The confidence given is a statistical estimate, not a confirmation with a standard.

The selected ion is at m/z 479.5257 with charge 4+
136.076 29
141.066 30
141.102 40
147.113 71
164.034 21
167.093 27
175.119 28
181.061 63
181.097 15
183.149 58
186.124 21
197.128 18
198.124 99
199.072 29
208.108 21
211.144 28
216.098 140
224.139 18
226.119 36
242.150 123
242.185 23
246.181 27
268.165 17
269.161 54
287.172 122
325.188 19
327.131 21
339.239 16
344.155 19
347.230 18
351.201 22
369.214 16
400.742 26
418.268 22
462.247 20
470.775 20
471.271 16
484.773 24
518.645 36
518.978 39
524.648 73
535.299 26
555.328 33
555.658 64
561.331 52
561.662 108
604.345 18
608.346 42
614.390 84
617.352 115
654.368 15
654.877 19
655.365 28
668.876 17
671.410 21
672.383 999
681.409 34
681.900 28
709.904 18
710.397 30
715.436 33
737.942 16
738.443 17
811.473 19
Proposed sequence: SQQPLKPQVH[Carbamidomethyl]TPVATVK
Estimated confidence: medium
Neutral mass: 1914.074 Da
Peak labels:
136.076 29 n/a
141.066 30 n/a
141.102 40 n/a
147.113 71 y1
164.034 21 n/a
167.093 27 n/a
175.119 28 n/a
181.061 63 n/a
181.097 15 n/a
183.149 58 internal-PL-CO
186.124 21 n/a
197.128 18 internal-PV
198.124 99 internal-QP-CO
199.072 29 b2-NH3
208.108 21 n/a
211.144 28 internal-PL
216.098 140 b2
224.139 18 n/a
226.119 36 internal-QP
242.150 123 n/a
242.185 23 internal-LK
246.181 27 y2
268.165 17 internal-PVA
269.161 54 n/a
287.172 122 n/a
325.188 19 internal-PQV
327.131 21 b3-NH3
339.239 16 internal-PLK
344.155 19 b3
347.230 18 y3
351.201 22 n/a
369.214 16 internal-TPVA
400.742 26 n/a
418.268 22 y4
462.247 20 n/a
470.775 20 n/a
471.271 16 n/a
484.773 24 n/a
518.645 36 n/a
518.978 39 n/a
524.648 73 y14 3+
535.299 26 n/a
555.328 33 n/a
555.658 64 n/a
561.331 52 n/a
561.662 108 n/a
604.345 18 n/a
608.346 42 y11-H2O 2+
614.390 84 y6
617.352 115 y11 2+
654.368 15 n/a
654.877 19 n/a
655.365 28 n/a
668.876 17 n/a
671.410 21 n/a
672.383 999 n/a
681.409 34 n/a
681.900 28 n/a
709.904 18 n/a
710.397 30 n/a
715.436 33 y7
737.942 16 y13 2+
738.443 17 y13 2+ 13C
811.473 19 n/a

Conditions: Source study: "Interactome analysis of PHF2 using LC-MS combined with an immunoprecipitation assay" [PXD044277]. Species of origin: Homo sapiens. Sample conditions: strain: HepG2; material: cells; genotype: overexpression of Flag/SBP-tagged PHF2; extract: anti-Flag affinity pull-down; treatment: bait: Flag/SBP-PHF2. Cleaved with trypsin. The peptide ions were fragmented by HCD; the mass spectrometer was Q Exactive.